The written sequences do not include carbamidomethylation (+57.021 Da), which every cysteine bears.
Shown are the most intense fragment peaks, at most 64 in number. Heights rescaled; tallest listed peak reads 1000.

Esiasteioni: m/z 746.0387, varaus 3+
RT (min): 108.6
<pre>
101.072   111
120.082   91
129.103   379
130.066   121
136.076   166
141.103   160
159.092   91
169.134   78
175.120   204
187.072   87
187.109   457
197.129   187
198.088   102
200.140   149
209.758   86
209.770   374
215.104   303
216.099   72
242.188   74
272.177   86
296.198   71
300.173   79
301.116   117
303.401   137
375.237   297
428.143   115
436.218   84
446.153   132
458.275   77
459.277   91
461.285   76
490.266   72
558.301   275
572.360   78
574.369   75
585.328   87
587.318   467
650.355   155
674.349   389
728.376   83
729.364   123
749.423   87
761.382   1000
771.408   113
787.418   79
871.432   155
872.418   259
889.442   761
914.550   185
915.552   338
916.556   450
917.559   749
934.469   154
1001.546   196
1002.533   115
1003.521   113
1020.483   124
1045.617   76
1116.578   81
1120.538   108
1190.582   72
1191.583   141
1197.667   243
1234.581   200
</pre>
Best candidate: DVLKEWYGENIQSSPDLSR 99%
Mods: none
Calculated mass: 2235.0808 Da
Mass error: +6.0 ppm
Share of listed intensity explained: 51%
Bond coverage: 13 of 18
Observed mass: 2235.094 Da
Fragment assignments: 175.120 is y1, 375.237 is y3, 490.266 is y4, 587.318 is y5, 674.349 is y6, 761.382 is y7, 889.442 is y8, 1002.533 is y9, 1116.578 is y10, 215.104 is b2, 585.328 is b5, 771.408 is b6, 934.469 is b7, 1120.538 is b9, 1234.581 is b10, 871.432 is y8-H2O, 872.418 is y8-NH3, 436.218 is y8-H2O++, 729.364 is b12-H2O++, 187.109 is a2, 187.072 is GE internal, 198.088 is QS-H2O internal, 216.099 is QS internal, 242.188 is LK internal, 301.116 is GEN internal, 101.072 is Q immonium, 136.076 is Y immonium, 159.092 is W immonium

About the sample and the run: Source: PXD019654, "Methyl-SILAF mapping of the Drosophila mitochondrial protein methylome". Organism: Drosophila melanogaster. Protease used: trypsin. Fragment ions were generated by HCD.